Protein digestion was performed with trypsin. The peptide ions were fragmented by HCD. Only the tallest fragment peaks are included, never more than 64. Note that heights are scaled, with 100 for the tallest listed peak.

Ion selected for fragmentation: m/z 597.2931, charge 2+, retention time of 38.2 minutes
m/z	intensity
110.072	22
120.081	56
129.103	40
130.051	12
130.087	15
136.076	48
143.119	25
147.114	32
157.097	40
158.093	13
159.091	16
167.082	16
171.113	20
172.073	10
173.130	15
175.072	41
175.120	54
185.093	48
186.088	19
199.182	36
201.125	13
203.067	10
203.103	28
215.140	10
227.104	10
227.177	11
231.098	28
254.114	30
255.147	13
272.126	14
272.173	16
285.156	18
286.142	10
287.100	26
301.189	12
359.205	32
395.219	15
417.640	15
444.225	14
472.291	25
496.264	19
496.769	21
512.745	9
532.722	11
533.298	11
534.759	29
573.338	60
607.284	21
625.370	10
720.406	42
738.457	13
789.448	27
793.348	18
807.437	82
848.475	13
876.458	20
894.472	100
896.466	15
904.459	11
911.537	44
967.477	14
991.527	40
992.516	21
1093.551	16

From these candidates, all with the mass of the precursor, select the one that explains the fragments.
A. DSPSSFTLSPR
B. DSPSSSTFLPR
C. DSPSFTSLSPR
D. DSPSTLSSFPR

A
In terms of matched b and y ions, the counts are 11 for A, 8 for B, 9 for C and 7 for D.

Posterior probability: 99%
Assigned peaks:
- y1, 175.12
- y2, 272.17
- y3, 359.21
- y4, 472.29
- y5, 573.34
- y6, 720.41
- y7, 807.44
- y8, 894.47
- y9, 991.53
- y9(2+), 496.26
- b2, 203.07
- y1-17, 158.09
- y2-17, 255.15
- y7-18(2+), 395.22
- y8-18, 876.46
- a2, 175.07
- a3, 272.13
- int SP-28, 157.10
- int SP-18, 167.08
- int LS-28, 173.13
- int SP, 185.09
- int LS, 201.13
- int TL, 215.14
- immonium F, 120.08
- y9(2+) isotope, 496.77